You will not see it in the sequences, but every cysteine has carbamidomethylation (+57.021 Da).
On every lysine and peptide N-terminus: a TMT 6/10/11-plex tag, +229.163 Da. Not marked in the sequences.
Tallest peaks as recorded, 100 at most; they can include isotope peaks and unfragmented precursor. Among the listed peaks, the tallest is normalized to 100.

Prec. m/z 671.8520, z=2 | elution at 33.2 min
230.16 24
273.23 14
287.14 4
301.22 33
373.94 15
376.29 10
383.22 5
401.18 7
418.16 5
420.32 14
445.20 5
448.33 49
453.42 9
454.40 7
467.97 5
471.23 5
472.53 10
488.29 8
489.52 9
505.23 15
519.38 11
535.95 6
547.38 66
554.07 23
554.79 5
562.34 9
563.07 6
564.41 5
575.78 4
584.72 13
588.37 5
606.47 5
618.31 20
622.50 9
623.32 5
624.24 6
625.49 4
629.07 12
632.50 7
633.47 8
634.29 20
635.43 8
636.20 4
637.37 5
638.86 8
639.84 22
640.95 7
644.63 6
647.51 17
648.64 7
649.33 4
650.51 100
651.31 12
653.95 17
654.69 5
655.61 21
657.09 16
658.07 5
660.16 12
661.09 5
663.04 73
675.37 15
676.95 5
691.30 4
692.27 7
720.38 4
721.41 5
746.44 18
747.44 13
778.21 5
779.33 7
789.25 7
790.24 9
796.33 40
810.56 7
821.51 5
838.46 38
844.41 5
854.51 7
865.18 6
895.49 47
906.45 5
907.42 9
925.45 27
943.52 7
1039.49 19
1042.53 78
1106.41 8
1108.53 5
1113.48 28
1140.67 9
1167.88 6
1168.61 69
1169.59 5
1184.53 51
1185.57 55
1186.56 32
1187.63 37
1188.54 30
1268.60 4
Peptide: AFVQYSNER
Posterior probability: 0.99
Modifications: only the fixed ones
Monoisotopic mass: 1341.6880 Da
Precursor error: +1.1 ppm
Bonds covered: 8 of 8
Neutral mass: 1341.689 Da
Ions assigned:
y3: 418.16
y4: 505.23
y6: 796.33
y7: 895.49
y8: 1042.53
b1: 301.22
b2: 448.33
b3: 547.38
b4: 675.37
b5: 838.46
b6: 925.45
b7: 1039.49
b8: 1168.61
y2-NH3: 287.14
y3-NH3: 401.18
y4-NH3: 488.29
y6-NH3: 779.33
b5-NH3: 821.51
b6-H2O: 907.42
a1: 273.23
a2: 420.32
a3: 519.38
precursor-H2O++: 663.04
b8 isotope: 1169.59

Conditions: The sample was obtained from Homo sapiens. Sample details: run type: fraction series; strain: Jurkat; material: cells; health: T-cell acute lymphoblastic leukemia cell line; time: 4 hours; tmt channels: vehicle (DMSO) x3, ALV1 1 µM, ALV2 1 µM; fraction: 3. Protease for the digest: trypsin. Fragment spectra were generated by CID and measured on Orbitrap Fusion Lumos. MS2 resolution: low (0.5 m/z tolerance).